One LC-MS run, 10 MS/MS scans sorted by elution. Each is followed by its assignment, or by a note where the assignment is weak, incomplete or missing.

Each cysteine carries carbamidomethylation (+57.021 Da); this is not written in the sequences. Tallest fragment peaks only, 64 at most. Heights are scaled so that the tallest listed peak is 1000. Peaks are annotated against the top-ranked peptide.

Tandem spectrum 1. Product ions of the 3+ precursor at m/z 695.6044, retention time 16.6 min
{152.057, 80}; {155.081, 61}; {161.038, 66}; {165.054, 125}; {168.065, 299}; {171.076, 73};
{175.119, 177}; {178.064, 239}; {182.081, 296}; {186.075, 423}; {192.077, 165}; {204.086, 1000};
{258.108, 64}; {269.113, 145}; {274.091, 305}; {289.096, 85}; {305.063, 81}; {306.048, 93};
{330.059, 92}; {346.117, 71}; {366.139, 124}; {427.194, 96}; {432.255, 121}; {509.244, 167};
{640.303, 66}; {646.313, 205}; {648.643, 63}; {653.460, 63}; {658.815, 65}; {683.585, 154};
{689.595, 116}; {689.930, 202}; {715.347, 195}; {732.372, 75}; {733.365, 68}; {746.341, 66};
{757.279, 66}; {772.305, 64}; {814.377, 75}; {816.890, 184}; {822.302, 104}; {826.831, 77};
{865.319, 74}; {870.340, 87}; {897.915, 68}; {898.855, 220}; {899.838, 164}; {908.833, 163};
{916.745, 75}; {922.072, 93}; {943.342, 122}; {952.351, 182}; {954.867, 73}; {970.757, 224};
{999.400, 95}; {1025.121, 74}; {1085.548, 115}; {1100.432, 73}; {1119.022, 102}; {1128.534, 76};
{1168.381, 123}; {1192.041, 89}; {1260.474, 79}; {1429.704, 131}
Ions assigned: 898.855 y17²⁺, 689.930 p-NH3³⁺, 175.119 y1, 509.244 y4, 689.595 p-H2O³⁺, 999.400 y9, 870.340 y16²⁺, 289.096 b2, 1260.474 y11, 826.831 y15²⁺, 1100.432 y10, 346.117 b3
Top candidate: CQGSGPTHCTSCGADNYGR
Confidence in the match: 0.90

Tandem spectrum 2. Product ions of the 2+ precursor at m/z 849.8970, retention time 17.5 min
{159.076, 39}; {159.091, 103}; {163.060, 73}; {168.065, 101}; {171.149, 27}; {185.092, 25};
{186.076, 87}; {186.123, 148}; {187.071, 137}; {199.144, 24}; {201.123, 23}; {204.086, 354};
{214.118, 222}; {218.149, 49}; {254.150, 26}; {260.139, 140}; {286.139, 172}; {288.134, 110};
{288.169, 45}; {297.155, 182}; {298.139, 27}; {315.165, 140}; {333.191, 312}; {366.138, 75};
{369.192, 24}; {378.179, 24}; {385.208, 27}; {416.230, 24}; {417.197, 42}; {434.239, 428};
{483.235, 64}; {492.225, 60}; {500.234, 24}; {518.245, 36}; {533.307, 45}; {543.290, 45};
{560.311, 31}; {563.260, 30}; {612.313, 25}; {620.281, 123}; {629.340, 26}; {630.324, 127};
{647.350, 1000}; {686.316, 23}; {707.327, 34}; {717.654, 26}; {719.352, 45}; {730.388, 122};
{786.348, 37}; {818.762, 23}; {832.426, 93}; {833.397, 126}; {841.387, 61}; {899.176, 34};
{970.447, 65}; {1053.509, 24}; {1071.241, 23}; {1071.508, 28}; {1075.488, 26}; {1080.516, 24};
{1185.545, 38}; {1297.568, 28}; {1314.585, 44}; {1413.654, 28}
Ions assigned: 286.139 b3, 187.071 b2, 833.397 y9, 620.281 y7, 970.447 y10, 841.387 p-NH3²⁺, 492.225 y5, 218.149 y2, 719.352 y8, 1314.585 y13, 417.197 y9²⁺, 159.076 a2, 1185.545 y12, 707.327 y14²⁺, 563.260 y6, 1297.568 y13-NH3, 1413.654 y14, 1071.508 y11, 385.208 b4, 378.179 y3, 201.123 y2-NH3
Top candidate: GEVVENTHNVGAGGCAK
Confidence in the match: 0.99

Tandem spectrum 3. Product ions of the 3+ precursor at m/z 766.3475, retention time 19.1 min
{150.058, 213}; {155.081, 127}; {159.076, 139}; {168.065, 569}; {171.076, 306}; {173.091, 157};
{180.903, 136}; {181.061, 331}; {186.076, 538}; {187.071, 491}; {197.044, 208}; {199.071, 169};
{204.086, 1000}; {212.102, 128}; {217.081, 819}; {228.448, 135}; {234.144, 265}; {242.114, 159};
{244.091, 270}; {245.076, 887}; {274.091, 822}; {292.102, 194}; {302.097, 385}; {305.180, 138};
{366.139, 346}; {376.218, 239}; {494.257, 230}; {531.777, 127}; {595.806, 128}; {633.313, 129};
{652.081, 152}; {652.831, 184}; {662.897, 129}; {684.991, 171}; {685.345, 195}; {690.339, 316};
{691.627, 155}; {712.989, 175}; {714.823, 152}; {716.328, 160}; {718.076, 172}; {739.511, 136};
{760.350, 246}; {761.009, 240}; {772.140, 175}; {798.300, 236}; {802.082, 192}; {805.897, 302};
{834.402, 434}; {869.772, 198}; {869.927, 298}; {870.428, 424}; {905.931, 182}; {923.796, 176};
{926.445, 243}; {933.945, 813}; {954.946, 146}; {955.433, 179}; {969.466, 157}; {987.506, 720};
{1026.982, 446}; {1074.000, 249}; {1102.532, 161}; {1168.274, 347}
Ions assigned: 245.076 b2, 217.081 a2, 933.945 y21²⁺, 987.506 y11, 1026.982 y23²⁺, 834.402 y18²⁺, 870.428 y19²⁺ M+1, 302.097 b3, 690.339 y8, 805.897 y17²⁺, 869.927 y19²⁺, 244.091 int GEG, 234.144 y2, 376.218 y4, 494.257 y11²⁺, 684.991 y23³⁺, 1102.532 y12, 305.180 y3, 633.313 y7
Top candidate: DEGEGAAGAGDHKDPSLGAGEAASK
Confidence in the match: 0.99

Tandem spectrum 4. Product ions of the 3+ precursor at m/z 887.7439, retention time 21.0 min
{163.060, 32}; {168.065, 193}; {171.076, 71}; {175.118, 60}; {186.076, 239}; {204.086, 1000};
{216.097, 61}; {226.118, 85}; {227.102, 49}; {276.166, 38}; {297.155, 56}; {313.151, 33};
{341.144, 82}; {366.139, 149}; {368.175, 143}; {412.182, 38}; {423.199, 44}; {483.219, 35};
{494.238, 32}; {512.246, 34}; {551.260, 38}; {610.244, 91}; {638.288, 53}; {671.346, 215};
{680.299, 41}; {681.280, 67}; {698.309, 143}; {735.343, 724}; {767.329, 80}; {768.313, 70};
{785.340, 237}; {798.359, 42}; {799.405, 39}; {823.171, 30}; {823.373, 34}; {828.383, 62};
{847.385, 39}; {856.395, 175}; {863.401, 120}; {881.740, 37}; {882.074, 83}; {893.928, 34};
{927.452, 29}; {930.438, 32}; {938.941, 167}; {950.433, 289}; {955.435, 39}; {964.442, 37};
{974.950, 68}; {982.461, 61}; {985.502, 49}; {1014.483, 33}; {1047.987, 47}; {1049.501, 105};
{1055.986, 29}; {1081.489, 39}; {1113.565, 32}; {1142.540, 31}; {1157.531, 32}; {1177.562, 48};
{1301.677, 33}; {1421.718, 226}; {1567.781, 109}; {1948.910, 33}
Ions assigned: 735.343 y7, 950.433 y9, 785.340 b8, 671.346 y7-CH4SO, 938.941 y18²⁺, 368.175 y7²⁺, 698.309 b7, 863.401 y8, 1049.501 y10, 610.244 b6-NH3, 226.118 int PQ, 882.074 p-NH3³⁺, 341.144 int PEN, 767.329 b8-H2O, 768.313 b8-NH3, 681.280 b7-NH3, 982.461 y19²⁺, 216.097 b2, 175.118 y1, 297.155 int PQA, 638.288 y6, 227.102 int PE, 985.502 y10-CH4SO, 1177.562 y11, 423.199 y3, 680.299 b7-H2O, 1081.489 b11, 799.405 y8-CH4SO, 276.166 y2, 551.260 y5, 412.182 int PENA, 881.740 p-H2O³⁺, 483.219 int PENAA, 512.246 int PQATN, 313.151 b3, 930.438 y18-NH3²⁺, 1113.565 y11-CH4SO, 494.238 y4
Top candidate: QSPENAASPQATNSTQVSQPSGAM[Oxidation]TR
Confidence in the match: 0.99

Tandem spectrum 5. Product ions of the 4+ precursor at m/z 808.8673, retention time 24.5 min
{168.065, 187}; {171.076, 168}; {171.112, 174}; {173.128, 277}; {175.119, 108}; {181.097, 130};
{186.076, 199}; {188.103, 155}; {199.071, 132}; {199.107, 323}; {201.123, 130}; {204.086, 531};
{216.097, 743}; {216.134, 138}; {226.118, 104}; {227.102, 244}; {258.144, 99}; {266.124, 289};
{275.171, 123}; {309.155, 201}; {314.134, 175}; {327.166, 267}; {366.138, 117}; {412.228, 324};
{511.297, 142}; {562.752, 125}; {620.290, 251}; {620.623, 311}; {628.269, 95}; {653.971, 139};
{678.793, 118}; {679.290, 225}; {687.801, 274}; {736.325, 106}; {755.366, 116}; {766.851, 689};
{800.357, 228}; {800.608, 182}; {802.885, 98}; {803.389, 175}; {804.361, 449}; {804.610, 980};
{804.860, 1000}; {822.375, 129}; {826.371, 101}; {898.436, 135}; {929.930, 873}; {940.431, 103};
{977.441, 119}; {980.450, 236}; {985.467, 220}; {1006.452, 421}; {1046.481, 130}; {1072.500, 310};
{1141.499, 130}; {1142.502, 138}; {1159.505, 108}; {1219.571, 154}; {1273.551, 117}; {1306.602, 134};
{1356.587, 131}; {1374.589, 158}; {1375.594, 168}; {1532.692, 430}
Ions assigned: 804.860 p-NH3⁴⁺ M+1, 804.610 p-NH3⁴⁺, 929.930 y17²⁺, 216.097 b2, 766.851 y14²⁺, 804.361 p-H2O⁴⁺, 1532.692 y14, 1006.452 y28³⁺, 412.228 y3, 199.107 int TP, 620.623 y17³⁺ M+1, 1072.500 y10, 266.124 int HQ, 687.801 b13²⁺, 327.166 int PTQ, 620.290 y17³⁺, 227.102 int PE, 980.450 y18²⁺, 679.290 b13-NH3²⁺, 985.467 y9, 309.155 int PTQ-H2O, 314.134 int PES, 171.112 int TP-CO, 1375.594 b13 M+1, 1374.589 b13, 188.103 a2, 1219.571 y11, 511.297 y4, 653.971 y18³⁺, 1142.502 b11, 898.436 y8, 1306.602 y12, 199.071 b2-NH3, 1356.587 b13-H2O, 181.097 int TP-H2O, 822.375 y15-NH3²⁺, 562.752 b11-H2O²⁺, 275.171 y2, 977.441 y27³⁺, 678.793 b13-H2O²⁺, 1273.551 b12, 1159.505 b22-NH3²⁺, 736.325 b14²⁺, 226.118 int QP, 826.371 b8, 258.144 y2-NH3, 628.269 b12-H2O²⁺
Top candidate: TNSDSALHQSTMTPTQPESFSSGSQDVHQK
Confidence in the match: 0.99

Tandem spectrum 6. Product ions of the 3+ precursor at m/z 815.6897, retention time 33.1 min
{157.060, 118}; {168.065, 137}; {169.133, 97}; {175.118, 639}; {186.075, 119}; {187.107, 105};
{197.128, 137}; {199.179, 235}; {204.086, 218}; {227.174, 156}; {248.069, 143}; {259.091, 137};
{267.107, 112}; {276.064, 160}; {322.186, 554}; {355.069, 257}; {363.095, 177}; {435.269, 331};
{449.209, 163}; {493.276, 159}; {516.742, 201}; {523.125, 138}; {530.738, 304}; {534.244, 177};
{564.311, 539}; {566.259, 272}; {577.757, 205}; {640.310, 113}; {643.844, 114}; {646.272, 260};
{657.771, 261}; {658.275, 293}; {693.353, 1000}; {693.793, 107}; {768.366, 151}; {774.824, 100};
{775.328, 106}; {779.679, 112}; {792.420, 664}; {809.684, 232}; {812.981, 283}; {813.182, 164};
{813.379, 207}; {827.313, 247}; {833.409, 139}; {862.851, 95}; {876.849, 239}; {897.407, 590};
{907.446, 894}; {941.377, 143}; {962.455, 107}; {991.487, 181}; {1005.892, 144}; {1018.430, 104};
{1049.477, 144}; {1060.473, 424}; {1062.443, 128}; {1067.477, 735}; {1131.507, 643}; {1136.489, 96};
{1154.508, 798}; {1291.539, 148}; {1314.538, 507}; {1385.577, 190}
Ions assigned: 693.353 y5, 907.446 y7, 1154.508 y9, 1067.477 y8, 792.420 y6, 1131.507 b9, 175.118 y1, 897.407 b7, 322.186 y2, 564.311 y4, 1314.538 y10, 1060.473 b8, 435.269 y3, 530.738 b8²⁺, 658.275 y10²⁺ M+1, 566.259 b9²⁺, 657.771 y10²⁺, 646.272 b10²⁺, 827.313 b13²⁺, 876.849 b14²⁺, 199.179 a2, 809.684 p-H2O³⁺, 577.757 y9²⁺, 1385.577 y11, 363.095 int SCD, 534.244 y8²⁺, 449.209 b7²⁺, 276.064 int CD, 493.276 b4, 227.174 b2, 768.366 b6, 1291.539 b10, 1005.892 b16²⁺, 248.069 int CS, 941.377 b15²⁺, 833.409 b7-CH4SO, 523.125 int CSCD, 259.091 int EE, 1062.443 b17²⁺, 640.310 b5, 267.107 int EH, 775.328 y12²⁺ M+1, 774.824 y12²⁺, 1136.489 y9-H2O
Top candidate: LIEHM[Oxidation]QEYACSCDVEEIFR
Confidence in the match: 0.99

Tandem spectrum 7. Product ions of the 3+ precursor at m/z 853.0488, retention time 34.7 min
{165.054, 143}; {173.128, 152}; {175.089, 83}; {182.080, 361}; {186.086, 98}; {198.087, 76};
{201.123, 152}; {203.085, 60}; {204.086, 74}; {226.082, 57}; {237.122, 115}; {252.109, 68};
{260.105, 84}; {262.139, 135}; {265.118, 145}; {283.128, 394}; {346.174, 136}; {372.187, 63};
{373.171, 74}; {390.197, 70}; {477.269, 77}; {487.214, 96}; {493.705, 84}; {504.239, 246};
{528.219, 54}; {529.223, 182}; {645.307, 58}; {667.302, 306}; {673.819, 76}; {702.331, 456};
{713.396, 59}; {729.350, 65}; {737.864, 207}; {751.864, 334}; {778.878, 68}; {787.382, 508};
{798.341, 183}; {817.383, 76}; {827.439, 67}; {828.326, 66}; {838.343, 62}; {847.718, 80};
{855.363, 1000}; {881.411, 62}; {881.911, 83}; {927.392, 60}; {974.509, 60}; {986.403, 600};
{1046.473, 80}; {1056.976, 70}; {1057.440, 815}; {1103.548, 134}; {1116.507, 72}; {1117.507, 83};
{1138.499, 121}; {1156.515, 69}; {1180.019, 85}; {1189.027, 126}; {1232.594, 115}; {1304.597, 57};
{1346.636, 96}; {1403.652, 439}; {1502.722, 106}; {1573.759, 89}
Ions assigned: 283.128 y2, 182.080 y1, 265.118 y2-H2O, 186.086 b2, 1180.019 b23-NH3²⁺, 1117.507 b12 M+1, 881.911 b18-NH3²⁺, 1116.507 b12, 881.411 b18-H2O²⁺, 1304.597 b14
Top candidate: GQYVHTGSSGAASTQSLFTACYTY
Confidence in the match: 0.60

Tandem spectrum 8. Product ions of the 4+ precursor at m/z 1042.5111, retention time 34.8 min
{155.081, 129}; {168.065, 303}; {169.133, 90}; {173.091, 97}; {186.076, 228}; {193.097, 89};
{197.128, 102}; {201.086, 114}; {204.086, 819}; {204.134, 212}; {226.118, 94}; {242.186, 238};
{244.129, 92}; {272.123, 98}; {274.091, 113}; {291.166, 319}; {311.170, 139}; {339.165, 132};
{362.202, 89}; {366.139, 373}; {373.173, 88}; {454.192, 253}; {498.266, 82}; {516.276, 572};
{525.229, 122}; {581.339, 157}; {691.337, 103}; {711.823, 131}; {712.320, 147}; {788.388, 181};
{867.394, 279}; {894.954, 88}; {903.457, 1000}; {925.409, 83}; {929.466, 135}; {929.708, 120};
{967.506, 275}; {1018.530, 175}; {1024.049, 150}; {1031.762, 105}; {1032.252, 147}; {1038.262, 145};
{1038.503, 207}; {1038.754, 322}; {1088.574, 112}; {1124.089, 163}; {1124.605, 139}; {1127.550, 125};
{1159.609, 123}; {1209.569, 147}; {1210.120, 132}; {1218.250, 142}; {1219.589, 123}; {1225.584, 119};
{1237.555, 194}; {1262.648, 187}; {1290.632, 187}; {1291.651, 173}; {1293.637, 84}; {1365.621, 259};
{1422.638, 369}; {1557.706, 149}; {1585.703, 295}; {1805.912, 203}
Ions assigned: 903.457 y18²⁺, 516.276 y6, 1422.638 b13, 291.166 y3, 1585.703 b14, 867.394 b8, 967.506 y19²⁺, 1365.621 b12, 454.192 b4, 242.186 int LK, 204.134 y2, 1805.912 y18, 1237.555 b11, 788.388 y9, 1291.651 y25²⁺, 1124.089 y22²⁺, 581.339 int PVLDR, 1024.049 y20²⁺, 1557.706 a14, 712.320 b13²⁺ M+1, 1209.569 a11, 311.170 a3, 339.165 b3, 1210.120 y24²⁺, 711.823 b13²⁺, 155.081 int PG, 1159.609 y23²⁺, 525.229 b5, 1225.584 y13, 201.086 int AE, 1088.574 y21²⁺, 691.337 y14²⁺, 197.128 int PV, 272.123 int AAE, 173.091 y4-NH3²⁺, 226.118 int PQ, 244.129 int TAA, 169.133 int PV-CO, 362.202 y4, 373.173 int TAAE, 925.409 b16²⁺, 498.266 y6-H2O
Top candidate: [Gln->pyro-Glu]-QNIDAGERPCLQGYYTAAELKPVLDRPPQDSNAPGASGK
Confidence in the match: 0.99

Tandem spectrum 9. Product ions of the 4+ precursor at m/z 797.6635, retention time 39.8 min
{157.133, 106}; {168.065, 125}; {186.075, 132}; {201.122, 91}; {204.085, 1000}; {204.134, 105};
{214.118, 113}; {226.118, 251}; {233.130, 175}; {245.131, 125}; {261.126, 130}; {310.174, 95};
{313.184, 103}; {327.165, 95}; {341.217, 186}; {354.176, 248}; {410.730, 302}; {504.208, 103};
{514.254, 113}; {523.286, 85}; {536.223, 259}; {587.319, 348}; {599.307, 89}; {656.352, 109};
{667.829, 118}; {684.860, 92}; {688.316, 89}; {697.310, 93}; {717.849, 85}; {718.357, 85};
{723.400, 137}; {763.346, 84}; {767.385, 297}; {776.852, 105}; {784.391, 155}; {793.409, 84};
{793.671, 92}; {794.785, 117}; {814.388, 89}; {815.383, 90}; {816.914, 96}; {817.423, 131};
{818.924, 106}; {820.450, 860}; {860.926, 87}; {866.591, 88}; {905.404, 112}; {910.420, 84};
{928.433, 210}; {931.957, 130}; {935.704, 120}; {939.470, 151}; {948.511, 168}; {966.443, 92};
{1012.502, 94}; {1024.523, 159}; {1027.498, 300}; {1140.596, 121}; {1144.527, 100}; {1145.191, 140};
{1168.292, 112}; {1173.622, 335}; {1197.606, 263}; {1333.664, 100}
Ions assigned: 820.450 y8, 587.319 y11²⁺, 1173.622 y11, 410.730 y8²⁺, 1027.498 b10, 767.385 y14²⁺, 1197.606 b12, 226.118 int PQ, 354.176 int PQQ, 928.433 b9, 341.217 int IGIG, 948.511 y9, 1024.523 y20²⁺, 939.470 y18²⁺, 723.400 y7, 817.423 y15²⁺ M+1, 1140.596 b11, 214.118 int VN, 157.133 a2, 313.184 b3, 1333.664 y12, 816.914 y15²⁺, 310.174 y2, 697.310 b7-H2O, 201.122 int VT, 815.383 b8 M+1, 814.388 b8, 718.357 y13²⁺ M+1, 717.849 y13²⁺, 523.286 y5, 910.420 b9-H2O, 793.409 p-NH3⁴⁺
Top candidate: LAQEGSEVNVIGIGTSVVTCPQQPSLGGVYK
Confidence in the match: 0.99

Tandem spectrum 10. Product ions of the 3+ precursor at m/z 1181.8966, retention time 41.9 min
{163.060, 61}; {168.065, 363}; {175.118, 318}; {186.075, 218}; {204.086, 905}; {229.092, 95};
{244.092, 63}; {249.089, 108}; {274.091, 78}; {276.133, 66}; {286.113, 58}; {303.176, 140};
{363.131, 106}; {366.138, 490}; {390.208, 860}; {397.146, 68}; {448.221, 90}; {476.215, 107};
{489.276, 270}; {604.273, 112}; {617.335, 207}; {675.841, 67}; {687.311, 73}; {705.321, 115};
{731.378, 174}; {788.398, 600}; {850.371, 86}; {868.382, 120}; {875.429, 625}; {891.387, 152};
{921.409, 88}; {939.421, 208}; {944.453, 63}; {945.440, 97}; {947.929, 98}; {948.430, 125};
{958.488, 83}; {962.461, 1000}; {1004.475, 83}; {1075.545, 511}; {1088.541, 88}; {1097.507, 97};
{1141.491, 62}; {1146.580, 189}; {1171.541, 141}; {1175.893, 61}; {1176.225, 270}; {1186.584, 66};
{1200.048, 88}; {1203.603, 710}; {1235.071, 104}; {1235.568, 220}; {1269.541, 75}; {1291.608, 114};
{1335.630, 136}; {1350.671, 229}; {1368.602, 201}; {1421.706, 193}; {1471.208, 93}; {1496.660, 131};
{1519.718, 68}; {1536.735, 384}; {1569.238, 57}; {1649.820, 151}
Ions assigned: 962.461 y10, 390.208 y3, 1203.603 y13, 875.429 y9, 788.398 y8, 1075.545 y11, 1536.735 y16, 175.118 y1, 489.276 y4, 1176.225 p-NH3³⁺, 1350.671 y14, 939.421 b9, 617.335 y6, 1368.602 b13, 1421.706 y15, 1146.580 y12, 731.378 y7, 1649.820 y17, 303.176 y2, 1496.660 b14, 868.382 b8, 705.321 b7, 604.273 b6, 249.089 b2, 476.215 b5, 363.131 b4, 945.440 y10-NH3, 229.092 int NN, 448.221 a5, 1088.541 y22²⁺, 921.409 b9-H2O, 850.371 b8-H2O, 958.488 y20-H2O²⁺, 1269.541 b12, 687.311 b7-H2O, 1519.718 y16-NH3, 675.841 y14²⁺, 1186.584 y13-NH3, 276.133 int AFG, 244.092 int DQ, 944.453 y10-H2O, 1175.893 p-H2O³⁺, 286.113 int NNG
Top candidate: M[Oxidation]TGGLQTYASDQVQNNGLIDAFGALSSGNGAVSQR
Confidence in the match: 0.99

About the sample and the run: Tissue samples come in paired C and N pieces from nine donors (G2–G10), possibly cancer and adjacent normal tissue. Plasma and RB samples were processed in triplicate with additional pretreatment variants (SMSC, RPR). Cleavage enzyme: trypsin. Fragmentation: HCD.